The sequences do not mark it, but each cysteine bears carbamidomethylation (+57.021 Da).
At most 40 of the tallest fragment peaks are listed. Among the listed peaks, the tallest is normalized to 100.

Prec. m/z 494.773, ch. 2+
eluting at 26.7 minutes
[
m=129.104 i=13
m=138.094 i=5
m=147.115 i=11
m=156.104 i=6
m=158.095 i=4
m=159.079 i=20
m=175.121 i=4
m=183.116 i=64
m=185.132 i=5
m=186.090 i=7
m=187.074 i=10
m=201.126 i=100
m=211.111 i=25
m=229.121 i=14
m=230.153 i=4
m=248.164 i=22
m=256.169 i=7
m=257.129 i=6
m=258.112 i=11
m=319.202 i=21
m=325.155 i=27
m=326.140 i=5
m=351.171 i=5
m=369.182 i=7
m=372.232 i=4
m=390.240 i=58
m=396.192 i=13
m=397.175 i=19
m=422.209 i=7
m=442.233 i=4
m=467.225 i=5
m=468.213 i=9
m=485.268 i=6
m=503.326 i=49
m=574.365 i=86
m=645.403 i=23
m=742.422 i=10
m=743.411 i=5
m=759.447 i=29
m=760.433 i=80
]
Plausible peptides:
1. EVN[+0.9840]AAIAATK [high]
Modifications: deamidation on N3; Calculated monoisotopic mass: 987.5237 Da; Observed mass: 987.531 Da
Peaks accounted for: y1-H2O 129.104, y1 147.115, int(N[+0.9840]A-CO) 159.079, int(AI) 185.132, int(N[+0.9840]A) 187.074, a2 201.126, b2-H2O 211.111, b2 229.121, y2-H2O 230.153, y2 248.164, int(AAI) 256.169, int(N[+0.9840]AA) 258.112, y3 319.202, b3-H2O 326.140, y4-H2O 372.232, y4 390.240, b4-H2O 397.175, b5-H2O 468.213, y5 503.326, y6 574.365, y7 645.403, y8-H2O 742.422, y8-NH3 743.411, y8 760.433

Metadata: Sample: Homo sapiens. The protein sample was treated with trypsin for digestion. The spectra were recorded with HCD fragmentation.